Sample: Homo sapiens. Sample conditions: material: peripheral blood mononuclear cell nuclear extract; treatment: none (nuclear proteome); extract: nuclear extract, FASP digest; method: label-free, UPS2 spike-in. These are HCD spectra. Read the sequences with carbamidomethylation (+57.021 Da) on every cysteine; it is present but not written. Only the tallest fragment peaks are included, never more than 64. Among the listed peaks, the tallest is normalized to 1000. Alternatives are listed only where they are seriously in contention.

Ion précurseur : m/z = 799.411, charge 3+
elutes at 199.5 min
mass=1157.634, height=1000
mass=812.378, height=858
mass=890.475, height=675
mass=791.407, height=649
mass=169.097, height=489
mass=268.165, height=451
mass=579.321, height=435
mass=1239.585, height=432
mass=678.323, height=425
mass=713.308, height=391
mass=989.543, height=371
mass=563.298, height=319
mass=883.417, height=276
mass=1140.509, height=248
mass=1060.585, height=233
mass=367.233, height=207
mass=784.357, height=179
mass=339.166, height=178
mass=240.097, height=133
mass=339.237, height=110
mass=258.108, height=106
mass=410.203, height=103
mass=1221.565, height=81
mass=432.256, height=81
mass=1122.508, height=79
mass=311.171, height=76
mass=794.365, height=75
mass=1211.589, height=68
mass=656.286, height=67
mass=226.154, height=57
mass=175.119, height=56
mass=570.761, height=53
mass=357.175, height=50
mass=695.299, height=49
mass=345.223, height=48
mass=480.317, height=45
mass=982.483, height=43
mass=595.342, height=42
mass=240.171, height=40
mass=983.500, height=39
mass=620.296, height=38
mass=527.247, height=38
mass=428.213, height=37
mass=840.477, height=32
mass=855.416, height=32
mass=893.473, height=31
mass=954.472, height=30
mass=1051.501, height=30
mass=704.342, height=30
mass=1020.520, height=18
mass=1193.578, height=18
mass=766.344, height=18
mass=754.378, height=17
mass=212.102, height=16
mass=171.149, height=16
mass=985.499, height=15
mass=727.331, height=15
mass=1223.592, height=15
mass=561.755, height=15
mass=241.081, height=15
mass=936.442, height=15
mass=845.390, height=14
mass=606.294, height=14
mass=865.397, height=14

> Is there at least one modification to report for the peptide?
No, nothing to report.

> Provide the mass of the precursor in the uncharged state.
2395.211 Da = 3 × (m/z − 1.00728).

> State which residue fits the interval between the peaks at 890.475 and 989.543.
A difference of 99.068 is observed; it matches valine (V), residue mass 99.068.

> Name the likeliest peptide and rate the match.
EQVAPKGDEEGVPAVVIDMSGLR, probability 99%

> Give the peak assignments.
169.097 AP internal, 175.119 y1, 226.154 PK internal, 240.097 b2-H2O, 241.081 b2-NH3, 258.108 b2, 268.165 VAP internal, 339.166 b3-H2O, 345.223 y3, 357.175 b3, 367.233 VPAV internal, 410.203 b4-H2O, 428.213 b4, 432.256 y4, 480.317 PAVVI internal, 527.247 PKGDE internal, 561.755 b11-H2O^2+, 563.298 y5, 570.761 b11^2+, 579.321 y11^2+, 595.342 PAVVID internal, 620.296 b12^2+, 656.286 PKGDEE internal, 678.323 y6, 704.342 b14^2+, 791.407 y7, 890.475 y8, 936.442 b9-H2O, 989.543 y9, 1020.520 y20^2+, 1060.585 y10, 1122.508 b11-H2O, 1140.509 b11, 1157.634 y11, 1211.589 a12, 1221.565 b12-H2O, 1239.585 b12

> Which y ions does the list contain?
y1, y3, y4, y5, y6, y7, y8, y9, y10, y11 and y20.

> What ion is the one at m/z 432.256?
m/z 432.256 corresponds to y4, i.e. the last 4 residues (SGLR), charge 1+.

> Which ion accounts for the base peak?
The signal at m/z 1157.634 is annotated y11: the last 11 residues (PAVVIDMSGLR), charge 1+.

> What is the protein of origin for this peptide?
Plastin-2 (LCP1, P13796), residues 304 to 326.